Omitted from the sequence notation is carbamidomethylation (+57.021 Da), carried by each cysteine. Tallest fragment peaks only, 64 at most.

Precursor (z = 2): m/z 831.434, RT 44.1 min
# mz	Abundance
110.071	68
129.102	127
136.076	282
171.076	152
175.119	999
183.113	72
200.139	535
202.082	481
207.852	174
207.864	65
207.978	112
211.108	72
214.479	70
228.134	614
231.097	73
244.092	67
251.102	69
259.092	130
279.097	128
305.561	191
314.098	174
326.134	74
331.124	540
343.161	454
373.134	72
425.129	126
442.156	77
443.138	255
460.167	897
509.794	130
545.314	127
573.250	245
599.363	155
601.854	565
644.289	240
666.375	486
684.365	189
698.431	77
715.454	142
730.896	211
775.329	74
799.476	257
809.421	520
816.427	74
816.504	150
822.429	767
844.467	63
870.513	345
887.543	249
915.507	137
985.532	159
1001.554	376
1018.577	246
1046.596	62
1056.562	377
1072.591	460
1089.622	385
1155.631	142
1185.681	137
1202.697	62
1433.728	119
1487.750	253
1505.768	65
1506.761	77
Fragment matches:
m/z 175.119: y1
m/z 715.454: y6
m/z 816.504: y7
m/z 887.543: y8
m/z 1018.577: y9
m/z 509.794: y9^2
m/z 1089.622: y10
m/z 545.314: y10^2
m/z 1202.697: y11
m/z 601.854: y11^2
m/z 666.375: y12^2
m/z 730.896: y13^2
m/z 202.082: b2
m/z 331.124: b3
m/z 460.167: b4
m/z 573.250: b5
m/z 644.289: b6
m/z 775.329: b7
m/z 1487.750: b14
m/z 599.363: y5-NH3
m/z 698.431: y6-NH3
m/z 799.476: y7-NH3
m/z 870.513: y8-NH3
m/z 1001.554: y9-NH3
m/z 1072.591: y10-NH3
m/z 1185.681: y11-NH3
m/z 314.098: b3-NH3
m/z 442.156: b4-H2O
m/z 443.138: b4-NH3
m/z 822.429: p-H2O^2
m/z 231.097: int(EE-CO)
m/z 244.092: int(NE)
m/z 259.092: int(EE)
m/z 373.134: int(NEE)
First choice: SNEEIAMATVTALRR, almost certain, 99%
Mods: none; Intensity explained: 65%; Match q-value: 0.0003

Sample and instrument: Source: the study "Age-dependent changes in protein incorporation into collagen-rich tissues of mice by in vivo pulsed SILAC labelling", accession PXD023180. The sample was sourced from Mus musculus. Sample details: treatment: pulsed SILAC heavy lysine diet. Proteolysis: trypsin. Fragmentation | HCD.